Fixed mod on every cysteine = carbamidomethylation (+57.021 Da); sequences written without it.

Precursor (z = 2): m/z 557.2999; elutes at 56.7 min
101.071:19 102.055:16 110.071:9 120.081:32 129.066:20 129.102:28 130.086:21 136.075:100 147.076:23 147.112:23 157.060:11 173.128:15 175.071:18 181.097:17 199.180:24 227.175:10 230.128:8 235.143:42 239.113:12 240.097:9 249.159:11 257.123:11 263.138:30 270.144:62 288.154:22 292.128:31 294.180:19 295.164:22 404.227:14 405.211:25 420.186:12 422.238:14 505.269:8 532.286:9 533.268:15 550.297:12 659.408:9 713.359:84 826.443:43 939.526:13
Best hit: SSLIYQQFK
P(correct): 0.99
Molecular formula: C52H80N12O15 | Calculated mass: 1112.5866 Da | Precursor error: -1.2 ppm | Bond coverage: 7 of 8 | Neutral mass: 1112.585 Da | Peptide ends: one end was not made by the enzyme | Order not fixed by the main ion series: none
Ions assigned:
101.071 19 Imm-Q
102.055 16 ?
110.071 9 ?
120.081 32 Imm-F
129.066 20 ?
129.102 28 y1-H2O
130.086 21 y1-NH3
136.075 100 Imm-Y
147.076 23 a2
147.112 23 y1
157.060 11 b2-H2O
173.128 15 ?
175.071 18 b2
181.097 17 ?
199.180 24 int(LI-CO)
227.175 10 int(LI)
230.128 8 ?
235.143 42 ?
239.113 12 ?
240.097 9 ?
249.159 11 ?
257.123 11 int(QQ)
263.138 30 ?
270.144 62 b3-H2O
288.154 22 b3
292.128 31 int(YQ)
294.180 19 y2
295.164 22 ?
404.227 14 y3-H2O
405.211 25 y3-NH3
420.186 12 int(YQQ)
422.238 14 y3
505.269 8 y8-NH3²⁺
532.286 9 y4-H2O
533.268 15 y4-NH3
550.297 12 y4
659.408 9 ?
713.359 84 y5
826.443 43 y6
939.526 13 y7

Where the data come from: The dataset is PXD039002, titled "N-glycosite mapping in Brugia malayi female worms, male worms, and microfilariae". The biological source of the sample is Brugia malayi. Sample details: material: microfilariae; time: microfilariae; treatment: PNGase F deglycosylation in 18O water; extract: total tryptic peptides (no enrichment). Protease: trypsin. Instrument used: Q Exactive. Fragmentation used: HCD.